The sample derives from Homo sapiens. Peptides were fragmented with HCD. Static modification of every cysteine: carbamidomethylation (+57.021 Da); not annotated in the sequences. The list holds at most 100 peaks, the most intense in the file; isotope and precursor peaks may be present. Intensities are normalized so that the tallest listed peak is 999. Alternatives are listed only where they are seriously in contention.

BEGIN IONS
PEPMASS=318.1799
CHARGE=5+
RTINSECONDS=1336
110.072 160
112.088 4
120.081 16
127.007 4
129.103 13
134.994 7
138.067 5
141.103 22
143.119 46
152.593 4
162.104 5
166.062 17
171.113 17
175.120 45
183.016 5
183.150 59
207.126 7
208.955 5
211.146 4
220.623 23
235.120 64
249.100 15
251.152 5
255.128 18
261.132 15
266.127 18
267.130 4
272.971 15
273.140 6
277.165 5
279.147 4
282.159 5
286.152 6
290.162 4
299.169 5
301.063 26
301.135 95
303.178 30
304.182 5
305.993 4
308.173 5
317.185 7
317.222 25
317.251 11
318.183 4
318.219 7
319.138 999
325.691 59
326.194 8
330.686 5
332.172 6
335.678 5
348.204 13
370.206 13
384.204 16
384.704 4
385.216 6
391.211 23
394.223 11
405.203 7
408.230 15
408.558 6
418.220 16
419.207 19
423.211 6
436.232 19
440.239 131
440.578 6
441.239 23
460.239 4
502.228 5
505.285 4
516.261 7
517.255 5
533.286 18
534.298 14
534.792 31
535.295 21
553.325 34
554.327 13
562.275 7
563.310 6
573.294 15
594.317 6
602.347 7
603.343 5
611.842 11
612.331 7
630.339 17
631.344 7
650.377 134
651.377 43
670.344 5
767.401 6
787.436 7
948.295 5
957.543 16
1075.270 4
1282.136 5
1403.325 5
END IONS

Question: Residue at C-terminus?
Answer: That is arginine (R).

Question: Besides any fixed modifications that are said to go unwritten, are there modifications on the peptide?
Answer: No, none.

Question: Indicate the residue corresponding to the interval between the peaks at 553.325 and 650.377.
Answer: Gap 97.052: proline (P), residue mass 97.053.

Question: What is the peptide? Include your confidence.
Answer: VAPPHQGLHPIHQR (firm, 99%)

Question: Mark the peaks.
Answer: 110.07 is imm H, 650.38 is y5, 440.24 is y3, 235.12 is internal PH, 183.15 is internal PI-CO, 325.69 is y5²⁺, 143.12 is a2, 175.12 is y1, 651.38 is y5 isotope, 553.33 is y4, 534.79 is y9-NH3²⁺, 303.18 is y2, 441.24 is y3 isotope, 220.62 is y3²⁺, 535.30 is y9-NH3²⁺ isotope, 436.23 is internal HQGL, 266.13 is internal HQ, 533.29 is internal PHQGL, 630.34 is b6, 171.11 is b2, 957.54 is y8, 408.23 is y10³⁺, 554.33 is y4 isotope, 348.20 is internal LHP, 394.22 is y6²⁺, 326.19 is y5²⁺ isotope, 602.35 is a6, 612.33 is b6-H2O, 787.44 is y6, 631.34 is b6 isotope, 207.13 is internal PH-CO, 423.21 is y3-NH3, 332.17 is internal PPH, 286.15 is y2-NH3, 517.26 is internal PPHQG, 304.18 is y2 isotope, 670.34 is internal PHQGLH, 251.15 is internal LH, 308.17 is internal GLH, 277.17 is y4²⁺, 267.13 is internal HQ isotope, 318.18 is prec⁵⁺, 112.09 is imm R-NH3, 211.15 is internal PI

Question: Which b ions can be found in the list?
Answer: b2 and b6.

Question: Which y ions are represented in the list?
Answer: y1, y2, y3, y4, y5, y6, y8 and y10.